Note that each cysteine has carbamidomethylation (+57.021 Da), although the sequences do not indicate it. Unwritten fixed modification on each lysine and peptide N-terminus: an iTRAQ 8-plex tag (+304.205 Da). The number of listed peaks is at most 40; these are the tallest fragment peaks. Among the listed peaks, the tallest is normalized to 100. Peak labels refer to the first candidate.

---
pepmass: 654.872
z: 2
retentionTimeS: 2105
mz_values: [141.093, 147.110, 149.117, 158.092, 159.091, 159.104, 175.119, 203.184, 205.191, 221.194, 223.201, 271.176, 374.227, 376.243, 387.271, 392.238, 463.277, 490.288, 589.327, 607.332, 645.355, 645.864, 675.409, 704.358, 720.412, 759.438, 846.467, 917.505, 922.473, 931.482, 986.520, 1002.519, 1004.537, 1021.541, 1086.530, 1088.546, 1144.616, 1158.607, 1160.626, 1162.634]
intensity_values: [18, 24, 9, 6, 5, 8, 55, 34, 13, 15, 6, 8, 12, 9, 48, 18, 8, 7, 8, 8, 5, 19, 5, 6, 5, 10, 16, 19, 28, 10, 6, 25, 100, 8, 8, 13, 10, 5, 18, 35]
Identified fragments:
  175.119 y1
  387.271 y3
  589.327 y5
  759.438 y7
  846.467 y8
  917.505 y9
  392.238 b1
  463.277 b2
  607.332 b4
  720.412 b5
  922.473 b7
  1021.541 b8
  158.092 y1-NH3
  271.176 y2-NH3
  645.864 precursor-H2O++
Assignment: SASGISDVLR
Reliability: secure, 99%
Modifications: only the fixed ones
Monoisotopic mass: 1307.7352 Da
Intensity explained: 39%
Bond coverage: 8 of 9
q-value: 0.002
Measured neutral mass: 1307.729 Da
Stretches of unproven order: S6-D7

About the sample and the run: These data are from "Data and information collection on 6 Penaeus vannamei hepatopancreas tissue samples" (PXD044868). The material is from Penaeus vannamei. Conditions of this sample: material: hepatopancreas; treatment: white spot syndrome virus infection; time: 12 h post infection. enzyme=trypsin. Mass spectrometer: Q Exactive HF.